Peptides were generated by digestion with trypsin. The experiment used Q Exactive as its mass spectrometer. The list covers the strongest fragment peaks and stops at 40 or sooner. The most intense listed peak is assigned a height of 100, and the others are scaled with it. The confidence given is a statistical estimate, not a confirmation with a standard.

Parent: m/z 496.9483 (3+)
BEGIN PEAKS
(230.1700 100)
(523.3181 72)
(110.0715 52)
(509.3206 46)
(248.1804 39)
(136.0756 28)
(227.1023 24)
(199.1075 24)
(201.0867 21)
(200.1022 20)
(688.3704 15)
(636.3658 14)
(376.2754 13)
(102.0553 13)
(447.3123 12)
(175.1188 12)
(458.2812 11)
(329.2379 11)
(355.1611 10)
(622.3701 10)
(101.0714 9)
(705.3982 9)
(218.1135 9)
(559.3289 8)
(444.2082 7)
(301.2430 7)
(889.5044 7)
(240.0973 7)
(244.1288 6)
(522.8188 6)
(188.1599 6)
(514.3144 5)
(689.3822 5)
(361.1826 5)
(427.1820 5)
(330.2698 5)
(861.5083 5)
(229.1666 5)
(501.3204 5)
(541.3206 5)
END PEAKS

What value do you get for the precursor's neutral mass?
Result 1487.823 Da; calc: (m/z − 1.00728) × 3.

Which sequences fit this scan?
[+229.1629]-VETEK[+229.1629]PEQA
Confidence: 0.99

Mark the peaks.
tag ion at 230.1700, b(5) 2+ at 523.3181, y(2)-NH3 at 201.0867, y(2)-H2O at 200.1022, b(4) at 688.3704, b(7) 2+ at 636.3658, imm. E at 102.0553, b(2) at 458.2812, b(1) at 329.2379, internal-PEQ at 355.1611, imm. Q at 101.0714, y(2) at 218.1135, b(3) at 559.3289, y(4) at 444.2082, a(1) at 301.2430, b(5)-H2O 2+ at 514.3144, y(4)-NH3 at 427.1820, b(3)-H2O at 541.3206